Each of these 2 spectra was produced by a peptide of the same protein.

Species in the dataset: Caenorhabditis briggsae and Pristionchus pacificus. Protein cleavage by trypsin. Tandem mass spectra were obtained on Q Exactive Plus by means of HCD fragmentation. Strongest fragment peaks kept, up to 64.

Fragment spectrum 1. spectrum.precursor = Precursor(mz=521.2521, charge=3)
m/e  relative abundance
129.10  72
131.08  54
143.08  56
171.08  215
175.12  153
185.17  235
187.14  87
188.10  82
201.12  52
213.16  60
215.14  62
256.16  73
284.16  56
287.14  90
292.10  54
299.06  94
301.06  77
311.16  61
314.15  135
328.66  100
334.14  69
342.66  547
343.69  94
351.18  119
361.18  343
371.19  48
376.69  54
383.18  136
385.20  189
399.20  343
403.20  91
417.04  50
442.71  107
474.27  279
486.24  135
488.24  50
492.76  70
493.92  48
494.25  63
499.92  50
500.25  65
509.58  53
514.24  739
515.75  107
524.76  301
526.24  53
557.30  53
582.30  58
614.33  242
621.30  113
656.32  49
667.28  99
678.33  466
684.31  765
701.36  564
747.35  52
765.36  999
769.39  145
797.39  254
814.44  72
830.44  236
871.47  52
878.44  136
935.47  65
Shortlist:
- GRDGQP[+15.9949]GLSGM[+15.9949]LGER (90%)
Annotation: 765.36 = y7, 684.31 = b7, 514.24 = b5, 701.36 = y7-64, 342.66 = b7^2, 678.33 = y6, 361.18 = y3, 399.20 = b8^2, 524.76 = y10^2, 474.27 = y4, 797.39 = b8, 614.33 = y6-64, 171.08 = int. P[+15.9949]G, 175.12 = y1, 769.39 = a8, 878.44 = y8, 383.18 = y7^2, 486.24 = a5, 314.15 = b6^2, 351.18 = y7-64^2, 621.30 = y5, 442.71 = b9^2, 515.75 = y10-18^2, 667.28 = b7-17, 814.44 = y8-64, 492.76 = y10-64^2, 334.14 = b7-17^2, 935.47 = y9, 311.16 = y5^2, 284.16 = int. P[+15.9949]GL, 143.08 = int. P[+15.9949]G-28, 292.10 = int. SGM[+15.9949], 557.30 = y5-64, 201.12 = int. LS, 871.47 = y9-64, 747.35 = y7-18, 499.92 = precursor-64^3, 371.19 = int. P[+15.9949]GLS

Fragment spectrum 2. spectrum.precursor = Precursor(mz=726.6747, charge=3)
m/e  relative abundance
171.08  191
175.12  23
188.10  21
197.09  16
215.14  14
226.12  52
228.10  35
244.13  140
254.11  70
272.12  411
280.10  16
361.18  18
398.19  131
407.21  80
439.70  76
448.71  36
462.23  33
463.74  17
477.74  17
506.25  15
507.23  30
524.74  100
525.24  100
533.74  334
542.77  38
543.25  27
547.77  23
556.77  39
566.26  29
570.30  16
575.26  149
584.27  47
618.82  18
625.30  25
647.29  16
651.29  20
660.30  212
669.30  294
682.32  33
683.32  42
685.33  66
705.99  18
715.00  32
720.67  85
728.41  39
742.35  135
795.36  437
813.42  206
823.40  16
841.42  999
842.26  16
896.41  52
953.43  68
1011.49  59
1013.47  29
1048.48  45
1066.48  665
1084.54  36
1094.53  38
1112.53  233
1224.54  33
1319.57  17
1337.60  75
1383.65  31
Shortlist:
- AGLRGDDGVP[+15.9949]GTP[+15.9949]GTP[+15.9949]GYTGER (90%)
Annotation: 841.42 = b9, 1066.48 = y10, 795.36 = y7, 272.12 = int. DGV, 533.74 = y10^2, 669.30 = y13^2, 1112.53 = b12, 660.30 = y13-18^2, 813.42 = a9, 171.08 = int. P[+15.9949]G, 575.26 = y11-18^2, 742.35 = b8, 398.19 = y7^2, 525.24 = y10-17^2, 524.74 = y10-18^2, 720.67 = precursor-18^3, 439.70 = y8-18^2, 1337.60 = y13, 953.43 = y9, 685.33 = b7, 1011.49 = b11, 896.41 = y8, 584.27 = y11^2, 1048.48 = y10-18, 683.32 = b15-18^2, 556.77 = b12^2, 1094.53 = b12-18, 448.71 = y8^2, 1084.54 = a12, 462.23 = y4, 682.32 = y6, 1383.65 = b15, 547.77 = b12-18^2, 175.12 = y1, 361.18 = y3, 477.74 = b10^2, 570.30 = b6, 506.25 = b11^2

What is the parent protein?
Emb-9 (WBGene00092082, A0A2A6BQ56, Pristionchus pacificus).